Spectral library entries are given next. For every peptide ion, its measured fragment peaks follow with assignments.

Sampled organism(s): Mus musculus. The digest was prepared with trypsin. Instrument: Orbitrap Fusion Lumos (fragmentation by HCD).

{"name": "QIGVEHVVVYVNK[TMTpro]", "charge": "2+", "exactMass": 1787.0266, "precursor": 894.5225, "peaks": {"110.071": [69.5, "imm(H)"],"149.103": 11.6,"149.121": 16.7,"149.130": 25.4,"149.139": 39.0,"149.149": 83.6,"149.159": 37.8,"149.169": 28.8,"149.177": 15.0,"149.186": 11.5,"175.119": 13.8,"178.258": 56.7,"178.267": 16.7,"183.149": 13.6,"196.144": 12.3,"209.139": [29.1, "int(HV-CO)"],"214.155": [18.5, "a(2)"],"230.170": 44.3,"237.135": [27.2, "int(HV)"],"242.150": [16.2, "b(2)"],"267.109": [34.7, "int(EH)"],"281.160": [14.0, "b(3)-H2O"],"284.124": 13.4,"299.171": [17.1, "b(3)"],"305.214": [37.8, "intact tag"],"323.225": 12.8,"336.202": [18.7, "int(HVV)"],"348.257": 24.2,"353.219": 31.2,"366.177": [34.3, "int(VEH)"],"380.229": [18.3, "b(4)-H2O"],"381.213": [16.8, "b(4)-NH3"],"388.288": 26.4,"423.199": [25.7, "int(GVEH)"],"435.270": [11.6, "int(HVVV)"],"451.320": [75.2, "y(1)"],"494.273": 14.2,"509.272": [24.6, "b(5)-H2O"],"522.269": 16.5,"565.317": 15.9,"565.362": [100.0, "y(2)"],"619.320": 32.7,"621.338": 13.6,"646.330": [26.6, "b(6)-H2O"],"647.316": [84.9, "b(6)-NH3"],"664.343": [28.4, "b(6)"],"664.434": [54.7, "y(3)"],"718.390": 29.3,"735.415": [11.6, "a(7)"],"745.398": [17.5, "b(7)-H2O"],"746.387": [62.1, "b(7)-NH3"],"763.409": [31.9, "b(7)"],"827.498": [82.1, "y(4)"],"844.472": [17.1, "b(8)-H2O"],"845.459": [41.7, "b(8)-NH3"],"862.474": [15.6, "b(8)"],"863.484": 21.3,"886.016": [18.3, "precursor-NH3++"],"926.568": [42.1, "y(5)"],"944.528": [18.5, "b(9)-NH3"],"1025.631": [48.3, "y(6)"],"1026.637": 65.3,"1125.703": 23.5,"1157.634": 12.7}}
Conf.: firm

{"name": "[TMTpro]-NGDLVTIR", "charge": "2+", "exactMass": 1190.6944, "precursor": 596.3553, "peaks": {"110.071": 5.0,"136.076": 5.4,"149.045": 5.2,"158.092": [6.5, "y(1)-NH3"],"167.055": 5.6,"175.119": [47.6, "y(1)"],"178.259": 28.4,"187.144": 11.3,"210.025": 11.5,"215.139": 5.4,"230.171": 15.3,"239.094": 3.8,"271.176": [8.6, "y(2)-NH3"],"276.216": 4.5,"285.011": 3.9,"287.007": 4.6,"288.203": [5.4, "y(2)"],"299.061": 3.7,"305.215": [15.4, "intact tag"],"323.225": 8.2,"348.257": 4.7,"350.148": 9.6,"355.070": 4.0,"356.070": 7.6,"357.067": 6.4,"358.068": 7.8,"359.028": 5.4,"372.224": [7.7, "y(3)-NH3"],"388.288": 6.2,"389.252": [5.4, "y(3)"],"419.259": [4.7, "b(1)"],"440.283": 12.8,"451.321": 16.8,"452.757": 4.4,"461.306": 3.6,"475.003": 11.7,"488.321": [4.5, "y(4)"],"522.357": 4.7,"562.354": 6.9,"586.372": 9.9,"587.344": 4.7,"587.843": [9.1, "precursor-NH3++"],"591.306": [35.4, "b(3)"],"601.404": [72.6, "y(5)"],"606.342": 7.1,"704.391": [29.8, "b(4)"],"773.451": [3.6, "y(7)"],"803.460": [16.6, "b(5)"],"886.496": [7.7, "b(6)-H2O"],"904.508": [15.5, "b(6)"],"944.517": 3.5,"960.536": 6.5,"962.544": 13.2,"991.540": 3.7,"1014.542": 15.3,"1017.549": 10.1,"1019.556": 11.0,"1031.569": 37.3,"1032.567": 100.0,"1034.578": 74.1,"1037.584": 56.5,"1060.560": 3.8,"1061.569": 11.1,"1065.582": 4.2}}
Conf.: firm

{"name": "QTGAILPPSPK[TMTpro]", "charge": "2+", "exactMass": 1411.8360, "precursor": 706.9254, "peaks": {"101.071": [2.1, "a(1)"],"136.076": 4.6,"149.132": 2.0,"149.141": 2.7,"149.151": 4.7,"149.161": 2.5,"159.076": [2.1, "int(TG)"],"167.093": 2.1,"178.263": 4.6,"185.092": [5.5, "int(PS)"],"195.088": 4.1,"210.025": 16.3,"212.021": 11.6,"212.103": [4.0, "b(2)-H2O"],"222.087": 2.3,"230.114": [19.1, "b(2)"],"230.170": 3.8,"239.114": 8.7,"242.150": [6.6, "int(GAI)"],"243.994": 2.1,"269.125": [2.3, "b(3)-H2O"],"270.109": [2.4, "b(3)-NH3"],"274.690": 5.3,"282.145": [5.0, "int(PPS)"],"287.136": [3.3, "b(3)"],"298.176": 3.4,"305.215": [2.8, "intact tag"],"313.151": 10.3,"315.203": 8.3,"323.225": 34.0,"325.187": 3.8,"340.162": [12.0, "b(4)-H2O"],"341.146": [18.5, "b(4)-NH3"],"343.198": [12.4, "int(TGAI)"],"355.234": [2.1, "int(GAIL)"],"358.172": [17.7, "b(4)"],"366.732": 4.8,"388.289": 3.2,"397.208": 2.0,"408.224": 2.2,"415.259": [37.5, "y(5)++"],"425.250": 3.9,"426.235": 11.5,"443.261": [5.3, "a(5)"],"451.320": [12.8, "y(1)"],"453.246": [12.0, "b(5)-H2O"],"454.229": [6.4, "b(5)-NH3"],"456.281": 4.7,"471.256": [10.6, "b(5)"],"538.337": 2.6,"539.320": 3.6,"548.373": [59.8, "y(2)"],"556.345": [2.3, "a(6)"],"566.330": [5.7, "b(6)-H2O"],"584.339": [2.4, "b(6)"],"600.349": 1.9,"617.395": [4.4, "y(3)-H2O"],"635.405": [26.7, "y(3)"],"674.395": 2.0,"714.448": [1.9, "y(4)-H2O"],"732.458": [32.0, "y(4)"],"828.509": 2.1,"829.511": [100.0, "y(5)"],"942.595": [7.6, "y(6)"]}}
Conf.: firm